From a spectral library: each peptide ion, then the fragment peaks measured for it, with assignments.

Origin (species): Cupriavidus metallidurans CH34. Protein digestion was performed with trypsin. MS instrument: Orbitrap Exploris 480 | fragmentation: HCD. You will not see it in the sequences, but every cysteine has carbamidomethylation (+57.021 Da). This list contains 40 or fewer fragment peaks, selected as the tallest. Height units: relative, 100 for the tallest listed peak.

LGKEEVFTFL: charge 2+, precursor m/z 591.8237
129.102 52 | 132.102 37 [y1] | 136.076 11 | 141.102 16 | 143.119 10 [a2]
147.112 15 | 152.057 12 | 155.081 9 | 157.134 23 | 169.097 14
171.113 11 [b2] | 175.119 13 | 176.107 26 | 185.128 31 | 186.124 19
187.144 11 | 221.128 100 | 231.112 35 | 249.124 38 | 279.170 79 [y2]
298.214 25 | 358.151 10 | 378.184 12 | 428.252 13 [b4] | 456.280 9
517.306 16 | 557.296 29 [b5] | 630.397 14 | 640.333 9 | 656.363 34 [b6]
658.360 28 | 717.427 49 | 757.406 10 | 771.466 24 | 788.464 34
803.428 18 [b7] | 886.483 15 [b8-H2O] | 887.456 10 [b8-NH3] | 904.485 14 [b8] | 935.524 46
Estimated probability: 99%

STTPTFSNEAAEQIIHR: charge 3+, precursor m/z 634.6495
157.134 15 | 161.092 15 [a2] | 169.133 61 | 171.076 41 [b2-H2O] | 171.112 23
175.119 70 [y1] | 181.097 15 | 183.149 14 | 197.128 28 | 199.108 24
233.131 98 | 256.092 27 | 261.126 46 | 272.124 29 [b3-H2O] | 274.103 21
312.181 26 [y2] | 326.172 16 | 368.228 16 | 385.255 36 | 388.229 14
390.169 26 | 425.262 30 [y3] | 538.349 21 [y4] | 548.323 23 | 666.407 26 [y5]
676.389 34 | 677.384 36 | 790.464 22 | 795.453 25 [y6] | 866.482 37 [y7]
876.496 40 | 877.498 80 | 897.515 81 | 937.518 33 [y8] | 988.519 15
1005.536 40 | 1006.539 100 | 1119.635 18 | 1129.607 34 | 1267.636 22 [y11]
Estimated probability: 99%

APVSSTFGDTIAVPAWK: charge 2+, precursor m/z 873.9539
157.134 7 | 159.092 19 [imm(W)] | 169.097 48 [b2] | 169.133 16 | 175.119 12
185.129 9 | 197.128 10 | 221.092 7 | 231.098 7 | 244.164 8
268.165 12 [b3] | 278.114 8 | 284.159 13 [int PVS] | 302.135 7 | 333.192 26 [y2]
355.176 10 [int PAW] | 377.181 8 | 404.228 7 [y3] | 484.200 8 | 501.282 100 [y4]
515.328 7 | 516.333 8 | 600.354 10 [y5] | 643.379 12 | 671.389 7 [y6]
686.328 12 | 880.436 7 | 979.511 7 | 1057.565 8 [y10] | 1058.563 9 [y10 M+1]
1069.563 24 | 1070.585 47 | 1071.597 55 | 1133.542 9 | 1134.547 13
1135.531 8 | 1182.637 8 | 1199.652 10 | 1269.700 10 | 1270.696 21
Estimated probability: 99%

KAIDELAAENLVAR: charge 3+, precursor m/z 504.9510
173.092 36 [int AE-CO] | 175.119 60 [y1] | 200.139 17 [b2] | 201.087 23 [int AE] | 228.134 10 [int NL]
229.129 14 [y2-NH3] | 244.092 10 [int EN] | 246.156 57 [y2] | 269.654 10 | 313.224 11 [b3]
328.198 10 [y3-NH3] | 345.224 88 [y3] | 358.162 14 [int IDE] | 382.243 10 | 410.238 13 [b4-H2O]
428.248 13 [b4] | 429.195 15 [int AIDE] | 458.309 41 [y4] | 471.247 11 [b9 2+] | 539.280 16 [b5-H2O]
555.322 18 [y5-NH3] | 557.292 72 [b5] | 572.351 100 [y5] | 583.317 12 | 642.378 15 [a6]
670.377 76 [b6] | 683.378 17 [y6-H2O] | 684.366 27 [y6-NH3] | 701.392 56 [y6] | 708.429 12
712.361 11 | 713.404 10 | 741.416 50 [b7] | 755.407 30 [y7-NH3] | 772.431 56 [y7]
812.453 30 [b8] | 837.476 17 | 843.469 25 [y8] | 941.490 11 [b9] | 1055.537 10 [b10]
Estimated probability: 99%